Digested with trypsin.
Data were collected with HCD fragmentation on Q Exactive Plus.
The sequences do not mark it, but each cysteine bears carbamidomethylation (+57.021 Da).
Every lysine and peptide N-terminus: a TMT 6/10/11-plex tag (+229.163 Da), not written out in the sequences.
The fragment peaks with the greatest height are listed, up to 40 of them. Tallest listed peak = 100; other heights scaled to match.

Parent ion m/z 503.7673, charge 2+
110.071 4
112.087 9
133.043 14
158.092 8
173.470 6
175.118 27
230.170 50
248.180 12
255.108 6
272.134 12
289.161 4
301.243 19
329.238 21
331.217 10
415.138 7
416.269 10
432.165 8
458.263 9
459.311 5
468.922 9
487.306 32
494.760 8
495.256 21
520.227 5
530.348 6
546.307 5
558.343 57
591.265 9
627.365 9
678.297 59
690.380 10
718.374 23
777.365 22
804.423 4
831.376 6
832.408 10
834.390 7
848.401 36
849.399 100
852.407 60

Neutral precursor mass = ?
With 1.00728 as the proton mass, (m/z − 1.00728) × 2 = 1005.520 Da.

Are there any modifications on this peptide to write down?
No, nothing to report.

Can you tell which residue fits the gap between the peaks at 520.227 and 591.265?
The gap equals 71.038 and corresponds to alanine (A), which has a residue mass of 71.037.

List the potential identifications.
- VSAACNR - 99%

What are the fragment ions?
112.087 imm(R-NH3) | 133.043 imm(C(cam)) | 158.092 y1-NH3 | 175.118 y1 | 230.170 whole tag | 272.134 y2-NH3 | 289.161 y2 | 301.243 a1 | 329.238 b1 | 416.269 b2 | 432.165 y3-NH3 | 459.311 a3 | 487.306 b3 | 494.760 prec-H2O^2 | 495.256 prec-NH3^2 | 520.227 y4 | 530.348 a4 | 558.343 b4 | 591.265 y5 | 678.297 y6 | 690.380 a5 | 718.374 b5

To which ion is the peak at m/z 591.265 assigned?
The peak at m/z 591.265 is assigned to y5, which represents the last 5 residues (AACNR), charge 1+.

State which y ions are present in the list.
y1, y2, y4, y5 and y6.